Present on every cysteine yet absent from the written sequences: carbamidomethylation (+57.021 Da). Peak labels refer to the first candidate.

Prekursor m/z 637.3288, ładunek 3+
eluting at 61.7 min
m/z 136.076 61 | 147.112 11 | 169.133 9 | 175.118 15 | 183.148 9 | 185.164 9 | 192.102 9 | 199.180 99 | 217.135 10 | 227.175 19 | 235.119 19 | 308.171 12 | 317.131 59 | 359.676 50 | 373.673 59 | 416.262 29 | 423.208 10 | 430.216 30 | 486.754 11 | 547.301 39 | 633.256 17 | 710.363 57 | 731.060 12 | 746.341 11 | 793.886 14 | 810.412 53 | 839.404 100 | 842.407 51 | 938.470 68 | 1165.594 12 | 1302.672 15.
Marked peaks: 175.118 -> y1; 416.262 -> y3; 547.301 -> y4; 710.363 -> y5; 839.404 -> y6; 938.470 -> y7; 1165.594 -> y9; 1302.672 -> y10; 793.886 -> y12++; 842.407 -> y13++; 227.175 -> b2; 430.216 -> b7++; 486.754 -> b8++; 810.412 -> y13-CH4SO++; 199.180 -> a2; 235.119 -> int(PH); 633.256 -> int(PHM[Oxidation]HN); 746.341 -> int(PHM[Oxidation]HNI); 136.076 -> imm Y
Best hit: LLPHM[Oxidation]HNIVEYMLQR
Conf.: 99%
Modified residues: oxidation on M5
Formula: C85H136N24O22S2
Error: -3.0 ppm
Matched intensity: 74%
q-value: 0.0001
Neutral mass: 1908.965 Da
Residues the ladder does not order: H4-M5, L13-Q14

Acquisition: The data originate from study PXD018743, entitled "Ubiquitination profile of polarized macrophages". The origin of the sample is Mus musculus. Urea lysis, DTT reduction, iodoacetamide alkylation, trypsin digestion, C18 desalting, K-ε-GG antibody enrichment (PTMScan); nanoLC on 30 cm C18 column, Q Exactive Plus data-dependent top 10, positive mode. Sample conditions: material: macrophages; treatment: vehicle (PBS); extract: K-ε-GG ubiquitin remnant peptide enrichment. The peptides result from digestion with trypsin. The fragmentation method was HCD.